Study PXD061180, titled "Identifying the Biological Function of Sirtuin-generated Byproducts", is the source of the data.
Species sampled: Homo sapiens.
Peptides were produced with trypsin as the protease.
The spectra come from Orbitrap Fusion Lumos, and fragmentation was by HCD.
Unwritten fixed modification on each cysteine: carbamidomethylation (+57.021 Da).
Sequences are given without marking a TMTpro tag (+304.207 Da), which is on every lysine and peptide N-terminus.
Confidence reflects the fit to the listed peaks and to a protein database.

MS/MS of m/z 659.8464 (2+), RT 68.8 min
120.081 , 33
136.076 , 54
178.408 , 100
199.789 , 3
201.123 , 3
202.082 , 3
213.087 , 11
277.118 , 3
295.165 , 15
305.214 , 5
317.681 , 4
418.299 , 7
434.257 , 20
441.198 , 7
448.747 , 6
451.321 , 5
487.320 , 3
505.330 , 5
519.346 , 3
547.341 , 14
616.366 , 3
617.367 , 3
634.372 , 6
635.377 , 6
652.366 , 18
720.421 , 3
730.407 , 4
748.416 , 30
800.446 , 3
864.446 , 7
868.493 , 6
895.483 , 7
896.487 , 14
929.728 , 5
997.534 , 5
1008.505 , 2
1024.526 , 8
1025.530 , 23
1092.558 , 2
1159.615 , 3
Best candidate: EISNFEYL (very high)
Modified residues: only the fixed ones
Molecular formula: C55[13C]7H92N10[15N]2O19
Cleavage: one end was not made by the enzyme
What each peak is: [(120.081, "immonium F"), (136.076, "immonium Y"), (201.123, "int(IS)"), (202.082, "int(SN)"), (277.118, "int(FE)"), (295.165, "y2"), (305.214, "cleaved tag"), (434.257, "b1"), (519.346, "a2"), (547.341, "b2"), (616.366, "b3-H2O"), (634.372, "b3"), (720.421, "a4"), (730.407, "b4-H2O"), (748.416, "b4"), (895.483, "b5"), (1024.526, "b6")]